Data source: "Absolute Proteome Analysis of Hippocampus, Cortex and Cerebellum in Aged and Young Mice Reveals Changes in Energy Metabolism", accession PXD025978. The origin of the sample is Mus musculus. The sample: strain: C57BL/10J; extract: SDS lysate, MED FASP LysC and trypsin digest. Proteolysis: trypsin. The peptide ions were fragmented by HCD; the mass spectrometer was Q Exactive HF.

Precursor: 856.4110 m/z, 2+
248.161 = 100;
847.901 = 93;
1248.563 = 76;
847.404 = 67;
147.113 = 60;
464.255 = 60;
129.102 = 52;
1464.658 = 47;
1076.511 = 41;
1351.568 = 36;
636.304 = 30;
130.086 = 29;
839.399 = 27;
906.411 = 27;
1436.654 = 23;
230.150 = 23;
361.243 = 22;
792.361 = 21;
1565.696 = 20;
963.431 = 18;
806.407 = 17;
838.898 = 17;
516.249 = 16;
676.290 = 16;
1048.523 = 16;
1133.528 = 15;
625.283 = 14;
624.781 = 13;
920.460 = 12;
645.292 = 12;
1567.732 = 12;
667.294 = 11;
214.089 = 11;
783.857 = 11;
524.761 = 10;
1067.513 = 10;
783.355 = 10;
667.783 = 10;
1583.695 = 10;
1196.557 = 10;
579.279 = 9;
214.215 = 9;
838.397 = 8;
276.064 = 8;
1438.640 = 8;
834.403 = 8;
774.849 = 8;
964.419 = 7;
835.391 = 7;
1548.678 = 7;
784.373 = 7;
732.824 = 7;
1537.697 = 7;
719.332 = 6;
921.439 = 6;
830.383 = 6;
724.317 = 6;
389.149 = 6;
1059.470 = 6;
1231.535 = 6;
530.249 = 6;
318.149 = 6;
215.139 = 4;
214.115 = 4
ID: GSSQREFNGLGDCLTK
Est. probability: 99%
Alternative assignments: none
PTMs: none | Elemental formula: C70H114N22O26S | Theoretical neutral mass: 1710.7995 Da | Explained intensity: 87% | Bond coverage: 12 of 15 | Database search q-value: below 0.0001
Fragment assignments: 147.113 y(1) +K | 248.161 y(2) +T | 361.243 y(3) +L | 464.255 y(4) +C | 579.279 y(5) +D | 636.304 y(6) +G | 806.407 y(8) +GL | 920.460 y(9) +N | 1067.513 y(10) +F | 1196.557 y(11) +E | 1567.732 y(14) +SQR | 784.373 y(14)²⁺ | 516.249 b(5) | 645.292 b(6) +E | 792.361 b(7) +F | 906.411 b(8) +N | 963.431 b(9) +G | 1076.511 b(10) +L | 1133.528 b(11) +G | 1248.563 b(12) +D | 624.781 b(12)²⁺ | 1351.568 b(13) +C | 676.290 b(13)²⁺ | 1464.658 b(14) +L | 732.824 b(14)²⁺ | 1565.696 b(15) +T | 783.355 b(15)²⁺ | 129.102 y(1)-H2O | 130.086 y(1)-NH3 | 230.150 y(2)-H2O | 1059.470 b(10)-NH3 | 530.249 b(10)-NH3²⁺ | 1231.535 b(12)-NH3 | 667.294 b(13)-H2O²⁺ | 667.783 b(13)-NH3²⁺ | 724.317 b(14)-NH3²⁺ | 1548.678 b(15)-NH3 | 774.849 b(15)-NH3²⁺ | 1436.654 a(14) | 1537.697 a(15) | 847.404 prec-H2O²⁺ | 847.901 prec-NH3²⁺ | 215.139 int. LT | 276.064 int. GDC | 318.149 int. CLT | 389.149 int. LGDC | 625.283 b(12)²⁺ 13C | 783.857 b(15)²⁺ 13C